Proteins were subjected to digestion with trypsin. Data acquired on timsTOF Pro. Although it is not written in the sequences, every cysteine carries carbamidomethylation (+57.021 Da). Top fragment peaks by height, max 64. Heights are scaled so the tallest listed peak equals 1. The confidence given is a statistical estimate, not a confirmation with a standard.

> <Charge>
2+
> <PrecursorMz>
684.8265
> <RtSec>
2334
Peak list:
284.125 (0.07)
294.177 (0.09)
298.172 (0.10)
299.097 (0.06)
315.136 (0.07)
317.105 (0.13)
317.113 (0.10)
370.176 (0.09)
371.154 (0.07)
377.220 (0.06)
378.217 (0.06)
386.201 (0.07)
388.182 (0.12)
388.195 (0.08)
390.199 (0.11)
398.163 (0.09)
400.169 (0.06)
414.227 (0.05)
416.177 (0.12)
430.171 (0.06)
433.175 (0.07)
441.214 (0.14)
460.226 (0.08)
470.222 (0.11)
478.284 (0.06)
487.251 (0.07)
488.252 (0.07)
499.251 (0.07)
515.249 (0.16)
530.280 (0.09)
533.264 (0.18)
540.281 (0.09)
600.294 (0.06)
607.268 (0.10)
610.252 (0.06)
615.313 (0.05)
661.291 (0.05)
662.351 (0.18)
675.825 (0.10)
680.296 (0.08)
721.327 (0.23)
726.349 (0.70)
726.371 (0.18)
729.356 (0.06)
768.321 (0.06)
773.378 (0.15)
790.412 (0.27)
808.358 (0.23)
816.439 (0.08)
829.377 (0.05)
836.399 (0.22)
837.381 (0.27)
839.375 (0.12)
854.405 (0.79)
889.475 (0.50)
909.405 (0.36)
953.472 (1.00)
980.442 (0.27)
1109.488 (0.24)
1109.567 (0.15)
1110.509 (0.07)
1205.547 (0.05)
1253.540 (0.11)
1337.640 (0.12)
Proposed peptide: GSDGVVQGEVM[Oxidation]FK (confident)
Theoretical neutral mass: 1367.6391 Da
Mass error: -0.5 ppm
Share of listed intensity explained: 55%
Backbone bonds with an ion: 8 of 12
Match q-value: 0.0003
Measured neutral mass: 1367.638 Da
Ion assignments: 953.472: y8, 854.405: y7, 726.349: y6, 889.475: y8-CH4SO, 790.412: y7-CH4SO, 837.381: y7-NH3, 836.399: y7-H2O, 662.351: y6-CH4SO, 515.249: b6, 1109.567: y10, 441.214: y3, 416.177: b5, 388.182: a5, 675.825: precursor-H2O^2, 317.113: b4, 398.163: b5-H2O, 540.281: y4, 294.177: y2, 487.251: a6, 433.175: int(GEVM[Oxidation]), 377.220: y3-CH4SO, 299.097: b4-H2O, 829.377: b9